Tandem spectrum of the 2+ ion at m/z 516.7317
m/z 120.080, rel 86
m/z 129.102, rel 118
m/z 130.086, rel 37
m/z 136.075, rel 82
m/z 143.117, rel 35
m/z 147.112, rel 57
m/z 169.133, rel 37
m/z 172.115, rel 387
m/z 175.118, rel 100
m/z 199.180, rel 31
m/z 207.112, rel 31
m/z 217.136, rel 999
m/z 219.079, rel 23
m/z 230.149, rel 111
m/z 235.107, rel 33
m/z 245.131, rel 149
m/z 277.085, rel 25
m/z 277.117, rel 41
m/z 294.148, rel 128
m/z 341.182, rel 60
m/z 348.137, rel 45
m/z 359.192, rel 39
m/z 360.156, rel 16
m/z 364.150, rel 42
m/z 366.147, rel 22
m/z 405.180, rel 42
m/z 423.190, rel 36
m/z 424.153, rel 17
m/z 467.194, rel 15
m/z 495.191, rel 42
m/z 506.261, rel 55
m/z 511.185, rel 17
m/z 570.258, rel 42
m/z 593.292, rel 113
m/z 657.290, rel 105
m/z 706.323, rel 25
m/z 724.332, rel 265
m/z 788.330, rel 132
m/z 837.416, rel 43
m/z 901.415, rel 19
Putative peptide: MIMSFEM[Oxidation]K
Confidence in the match: 0.99
Mods: oxidation on M7
Elemental formula: C44H73N9O13S3
Explained intensity: 79%
Bonds covered: 7 of 7
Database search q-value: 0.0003
Precursor neutral mass: 1031.449 Da
Peak labels: 147.112: y1, 294.148: y2, 423.190: y3, 570.258: y4, 657.290: y5, 788.330: y6, 901.415: y7, 245.131: b2, 129.102: y1-H2O, 130.086: y1-NH3, 230.149: y2-CH4SO, 277.117: y2-NH3, 359.192: y3-CH4SO, 405.180: y3-H2O, 506.261: y4-CH4SO, 593.292: y5-CH4SO, 724.332: y6-CH4SO, 837.416: y7-CH4SO, 217.136: a2, 207.112: int SF-CO, 219.079: int MS, 235.107: int SF, 277.085: int EM[Oxidation], 348.137: int MSF-H2O, 364.150: int SFE, 366.147: int MSF, 424.153: int FEM[Oxidation], 495.191: int MSFE, 511.185: int SFEM[Oxidation], 120.080: imm. F

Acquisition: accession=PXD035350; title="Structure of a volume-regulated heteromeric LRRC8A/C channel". Species in the dataset: Homo sapiens and Mus musculus. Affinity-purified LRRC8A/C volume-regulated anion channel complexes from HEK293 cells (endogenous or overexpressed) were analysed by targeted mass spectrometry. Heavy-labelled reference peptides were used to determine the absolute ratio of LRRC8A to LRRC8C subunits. The digesting enzyme was trypsin. These spectra were measured on Orbitrap Exploris 480.